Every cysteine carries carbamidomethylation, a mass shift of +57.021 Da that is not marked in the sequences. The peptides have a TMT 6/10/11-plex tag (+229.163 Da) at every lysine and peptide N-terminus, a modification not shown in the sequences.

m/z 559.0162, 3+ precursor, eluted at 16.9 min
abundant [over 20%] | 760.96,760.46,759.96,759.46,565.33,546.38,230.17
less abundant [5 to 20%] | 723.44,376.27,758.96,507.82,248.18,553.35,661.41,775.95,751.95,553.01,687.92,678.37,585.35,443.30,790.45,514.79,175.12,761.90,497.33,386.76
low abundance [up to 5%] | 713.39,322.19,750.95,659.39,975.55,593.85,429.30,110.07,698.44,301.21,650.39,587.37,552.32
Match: ANKLEDGLK
P(correct): 99%
Modified residues: only the fixed ones | Formula: C66[13C]12H134N15[15N]3O21 | Calculated monoisotopic mass: 1674.0285 Da | Explained intensity: 32% | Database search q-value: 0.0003 | Protein: Coatomer subunit alpha (CTHT_0049000, G0SB59) | Position in protein: 1006-1014 | Measured neutral mass: 1674.027 Da | Order not shown by the fragments: N2-K3
Fragment annotation:
230.17 → cleaved tag
301.21 → b_1+
376.27 → y_1+
386.76 → b_3++
443.30 → b_4++
507.82 → b_5++
546.38 → y_3+
553.01 → precursor-H2O+++
553.35 → precursor-NH3+++
565.33 → b_6++
593.85 → b_7++
650.39 → b_8++
661.41 → y_4+
687.92 → y_8++
790.45 → y_5+

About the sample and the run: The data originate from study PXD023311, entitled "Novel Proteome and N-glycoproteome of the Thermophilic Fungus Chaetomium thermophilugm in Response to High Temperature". Taxon: Thermochaetoides thermophila. Sample conditions: strain: CGMCC 3.17990; material: mycelium; medium: CCM medium; time: 3 days growth; temperature: 30, 50 and 55 °C mixed in one TMT set; fraction: 6. Protease: trypsin. The instrument in this experiment was Q Exactive Plus; ions were fragmented by HCD.